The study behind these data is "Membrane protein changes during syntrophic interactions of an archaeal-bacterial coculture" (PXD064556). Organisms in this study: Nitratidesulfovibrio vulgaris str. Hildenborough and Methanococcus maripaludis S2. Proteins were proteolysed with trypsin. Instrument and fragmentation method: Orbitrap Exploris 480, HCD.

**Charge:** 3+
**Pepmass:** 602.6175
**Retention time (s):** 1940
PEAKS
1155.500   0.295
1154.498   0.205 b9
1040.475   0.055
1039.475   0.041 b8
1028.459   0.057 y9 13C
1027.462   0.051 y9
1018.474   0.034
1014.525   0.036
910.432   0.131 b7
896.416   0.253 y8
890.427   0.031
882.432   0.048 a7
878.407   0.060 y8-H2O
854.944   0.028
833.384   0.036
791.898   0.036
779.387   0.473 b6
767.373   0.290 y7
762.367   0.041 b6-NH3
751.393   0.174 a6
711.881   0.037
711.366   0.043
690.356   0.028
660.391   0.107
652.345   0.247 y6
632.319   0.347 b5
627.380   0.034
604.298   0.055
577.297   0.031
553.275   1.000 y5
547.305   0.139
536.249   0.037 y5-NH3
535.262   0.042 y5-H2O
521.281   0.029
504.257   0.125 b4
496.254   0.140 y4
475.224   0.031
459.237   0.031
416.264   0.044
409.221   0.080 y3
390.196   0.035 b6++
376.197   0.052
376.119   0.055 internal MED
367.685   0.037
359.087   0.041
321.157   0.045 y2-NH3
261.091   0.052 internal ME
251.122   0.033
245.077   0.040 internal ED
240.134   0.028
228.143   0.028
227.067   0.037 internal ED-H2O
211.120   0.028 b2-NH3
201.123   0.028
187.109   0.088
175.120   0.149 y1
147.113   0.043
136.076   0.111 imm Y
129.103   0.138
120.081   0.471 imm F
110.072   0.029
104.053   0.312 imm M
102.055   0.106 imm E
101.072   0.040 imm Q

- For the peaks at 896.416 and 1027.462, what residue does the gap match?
  The step is 131.046; methionine (M) has residue mass 131.040 and matches it.

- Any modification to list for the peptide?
  None.

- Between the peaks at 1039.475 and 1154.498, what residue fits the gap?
  gap=115.023; residue=aspartate (D); residue mass=115.027

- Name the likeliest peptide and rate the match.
  1) ARFEQFMEDVGSAYR	secure

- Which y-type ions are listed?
  y1, y3, y4, y5, y6, y7, y8 and y9.